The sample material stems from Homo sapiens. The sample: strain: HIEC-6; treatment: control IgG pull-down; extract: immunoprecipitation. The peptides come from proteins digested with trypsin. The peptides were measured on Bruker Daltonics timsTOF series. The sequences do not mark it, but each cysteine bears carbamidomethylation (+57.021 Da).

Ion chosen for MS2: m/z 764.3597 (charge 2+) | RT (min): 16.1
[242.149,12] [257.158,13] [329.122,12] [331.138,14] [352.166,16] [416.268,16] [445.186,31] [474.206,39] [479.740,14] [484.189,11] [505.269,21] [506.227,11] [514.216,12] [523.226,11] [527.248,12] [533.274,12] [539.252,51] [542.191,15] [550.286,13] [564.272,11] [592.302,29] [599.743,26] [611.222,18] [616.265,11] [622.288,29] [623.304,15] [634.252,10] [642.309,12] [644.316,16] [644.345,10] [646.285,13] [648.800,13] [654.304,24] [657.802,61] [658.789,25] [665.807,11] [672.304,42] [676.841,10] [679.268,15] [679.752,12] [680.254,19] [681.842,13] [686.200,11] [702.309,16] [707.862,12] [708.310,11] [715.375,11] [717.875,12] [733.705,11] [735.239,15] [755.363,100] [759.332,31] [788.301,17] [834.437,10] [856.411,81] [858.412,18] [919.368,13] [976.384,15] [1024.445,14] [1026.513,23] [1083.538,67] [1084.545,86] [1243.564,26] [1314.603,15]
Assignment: GGVACGGLTYSSTAGR(+14.02)
Posterior probability: 85%
Elemental formula: C62H102N20O23S
Precursor error: -6.5 ppm
Share of listed intensity explained: 49%
Bond coverage: 8 of 15
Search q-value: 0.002
Order not shown by the fragments: G1-V3, G7-L8, S12-R16
Peak identities: y7+ at 755.363, y11+ M+1 at 1084.545, y8+ at 856.411, y11+ at 1083.538, y13++ at 657.802, b8+ at 672.304, b5+ at 445.186, y12++ at 622.288, y6+ at 592.302, y12+ at 1243.564, b8-H2O+ at 654.304, y10+ at 1026.513, y5+ at 505.269, a8+ at 644.316, y13+ at 1314.603, y13-H2O++ at 648.800, y11-H2O++ at 533.274, b6-H2O+ at 484.189